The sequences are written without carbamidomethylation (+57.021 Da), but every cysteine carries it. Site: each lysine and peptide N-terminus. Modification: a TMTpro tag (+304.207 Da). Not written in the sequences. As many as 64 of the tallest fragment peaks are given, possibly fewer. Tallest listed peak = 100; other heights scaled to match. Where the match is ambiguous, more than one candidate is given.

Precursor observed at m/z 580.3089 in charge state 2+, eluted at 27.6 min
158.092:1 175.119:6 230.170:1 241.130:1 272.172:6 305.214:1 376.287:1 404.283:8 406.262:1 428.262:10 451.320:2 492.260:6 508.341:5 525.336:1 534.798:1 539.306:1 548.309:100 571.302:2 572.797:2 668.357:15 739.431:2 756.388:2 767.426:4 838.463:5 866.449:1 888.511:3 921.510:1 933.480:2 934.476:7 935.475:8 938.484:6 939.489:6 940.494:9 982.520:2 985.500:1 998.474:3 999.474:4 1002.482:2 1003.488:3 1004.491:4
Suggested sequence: TFDVAM(ox)R
Probability correct: 0.99
Also possible: none in contention
Molecular formula: C44[13C]7H83N11[15N]2O15S
Monoisotopic mass: 1158.6028 Da
Mass error: +0.4 ppm
Explained intensity: 63%
Neutral mass: 1158.603 Da
Order not fixed by the main ion series: F2-D3
Identified fragments:
158.09 y1-NH3
175.12 y1
305.21 tag ion
406.26 b1
428.26 y4-CH4SO
492.26 y4
525.34 a2
548.31 precursor-CH4SO^2
571.30 precursor-H2O^2
668.36 b3
739.43 a4
767.43 b4
838.46 b5
985.50 b6

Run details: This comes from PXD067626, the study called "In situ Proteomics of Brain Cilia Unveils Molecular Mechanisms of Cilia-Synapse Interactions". The origin of the sample is Mus musculus. Conditions of this sample: extract: streptavidin-enriched biotinylated proteins; fraction: fraction 5. Proteolysis: trypsin. For these spectra the fragmentation method was HCD.